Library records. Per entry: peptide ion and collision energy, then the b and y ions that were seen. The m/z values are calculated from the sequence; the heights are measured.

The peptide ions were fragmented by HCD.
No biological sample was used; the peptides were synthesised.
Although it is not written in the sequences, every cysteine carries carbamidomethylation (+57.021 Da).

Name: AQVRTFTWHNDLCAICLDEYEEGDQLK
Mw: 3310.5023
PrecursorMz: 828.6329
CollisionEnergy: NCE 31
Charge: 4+
MZ: [147.113,260.197,388.255,455.272,491.230,503.282,560.304,564.291,567.604,621.312,678.826,689.346,703.389,735.368,749.822,804.436,815.383,818.389,850.902,907.444,981.452,987.459,990.516,1044.001,1101.515,1110.495,1127.574,1166.036,1225.522,1338.606,1356.644,1469.728,1498.637]
ab: [70,80,80,10,40,70,310,20,20,70,300,360,30,300,20,40,470,410,999,490,340,240,100,50,140,140,80,150,250,60,20,10,30]
label: ["y1","y2","y3","b4","y8²⁺","y4","y5","b9²⁺","b14³⁺","b10²⁺","b11²⁺","y6","b6","b12²⁺","y12²⁺","b7","b13²⁺","y7","b14²⁺","b15²⁺","y8","b16²⁺","b8","b17²⁺","b18²⁺","y9","b9","b19²⁺","y10","y11","b11","b12","y12"]

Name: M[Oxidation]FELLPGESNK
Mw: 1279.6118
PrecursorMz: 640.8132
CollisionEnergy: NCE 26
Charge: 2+
MZ: [147.113,261.156,295.111,348.188,424.154,534.252,537.238,631.305,650.322,744.389,857.473,986.515,1133.584]
ab: [280,30,330,60,300,50,240,999,160,290,220,190,50]
label: ["y1","y2","b2","y3","b3","y5","b4","y6","b5","y7","y8","y9","y10"]

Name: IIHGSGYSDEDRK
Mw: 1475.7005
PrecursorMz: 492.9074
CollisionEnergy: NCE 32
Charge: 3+
MZ: [147.113,152.111,209.624,227.175,274.145,303.214,331.659,364.234,375.175,418.241,421.256,456.707,485.217,508.288,528.733,547.283,557.244,565.309,625.773,662.310,682.315,728.373,749.342,912.406,930.432,969.427,1056.459,1113.481]
ab: [100,180,30,70,90,210,120,230,240,230,30,50,70,40,90,380,430,160,999,450,70,120,509,40,40,70,100,200]
label: ["y1","y2²⁺","y3²⁺","b2","y4²⁺","y2","y5²⁺","b3","y6²⁺","y3","b4","y7²⁺","y8²⁺","b5","y9²⁺","y4","y10²⁺","b6","y11²⁺","y5","y12²⁺","b7","y6","y7","b9","y8","y9","y10"]

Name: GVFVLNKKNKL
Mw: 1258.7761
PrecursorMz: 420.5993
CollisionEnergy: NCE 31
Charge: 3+
MZ: [132.102,157.097,260.197,304.166,372.740,374.240,429.282,478.816,502.335,516.318,552.350,564.848,630.430,744.473,857.557]
ab: [70,190,50,40,110,40,509,420,80,30,999,10,70,170,250]
label: ["y1","b2","y2","b3","y6²⁺","y3","y7²⁺","y8²⁺","y4","b5","y9²⁺","b10²⁺","y5","y6","y7"]

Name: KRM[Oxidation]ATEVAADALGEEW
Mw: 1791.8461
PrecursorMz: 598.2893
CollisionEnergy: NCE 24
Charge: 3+
MZ: [205.097,334.140,452.239,487.758,520.204,545.271,580.790,637.332,665.843,730.364,794.885,832.435,974.509,1089.536,1160.573]
ab: [519,100,10,20,20,80,200,330,200,529,999,20,20,20,10]
label: ["y1","y2","b8²⁺","b9²⁺","y4","b10²⁺","b11²⁺","b12²⁺","b13²⁺","b14²⁺","b15²⁺","b7","b9","b10","b11"]

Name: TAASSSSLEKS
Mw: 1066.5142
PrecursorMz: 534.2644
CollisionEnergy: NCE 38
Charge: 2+
MZ: [106.050,173.092,234.145,244.129,331.161,363.187,476.271,563.304,592.257,650.336,737.368,824.400,895.437,966.474]
ab: [20,999,270,160,20,110,50,70,10,110,170,270,430,60]
label: ["y1","b2","y2","b3","b4","y3","y4","y5","b7","y6","y7","y8","y9","y10"]

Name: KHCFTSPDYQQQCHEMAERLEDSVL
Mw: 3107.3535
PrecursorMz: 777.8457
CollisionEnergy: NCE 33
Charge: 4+
MZ: [132.102,231.170,266.161,337.658,381.174,426.192,429.700,487.213,568.745,573.260,632.774,674.308,696.804,714.843,760.833,761.340,783.348,831.457,892.718,909.378,922.917,931.060,948.407,960.071,973.420,973.899,993.094,1039.419,1068.478,1125.991,1136.483,1162.577,1174.518,1264.542]
ab: [999,90,280,20,30,110,10,110,40,70,50,80,40,20,40,210,20,20,20,20,10,140,40,240,130,20,30,20,40,30,50,30,30,40]
label: ["y1","y2","b2","b5²⁺","b6²⁺","b3","b7²⁺","b8²⁺","b9²⁺","b4","b10²⁺","b5","b11²⁺","y12²⁺","b12²⁺","b6","y19³⁺","y7","b21³⁺","b14²⁺","y15²⁺","b22³⁺","y23³⁺","b23³⁺","b8","b15²⁺","b24³⁺","b16²⁺","y17²⁺","y18²⁺","b9","y10","y19²⁺","b10"]

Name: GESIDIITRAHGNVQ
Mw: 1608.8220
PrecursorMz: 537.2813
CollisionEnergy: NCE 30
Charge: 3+
MZ: [147.076,187.071,246.145,274.103,360.188,387.187,417.209,441.731,498.273,502.214,528.788,554.268,554.815,597.317,612.328,615.298,668.870,682.849,712.386,732.384,781.406,882.454,995.538,1056.568,1108.622,1223.649]
ab: [819,240,190,739,20,60,90,40,130,60,20,120,280,30,899,40,999,340,220,150,50,170,150,30,30,60]
label: ["y1","b2","y2","b3","y3","b4","y4","y8²⁺","y9²⁺","b5","b10²⁺","y5","y10²⁺","b11²⁺","y11²⁺","b6","y12²⁺","b13²⁺","y13²⁺","b14²⁺","y7","y8","y9","b10","y10","y11"]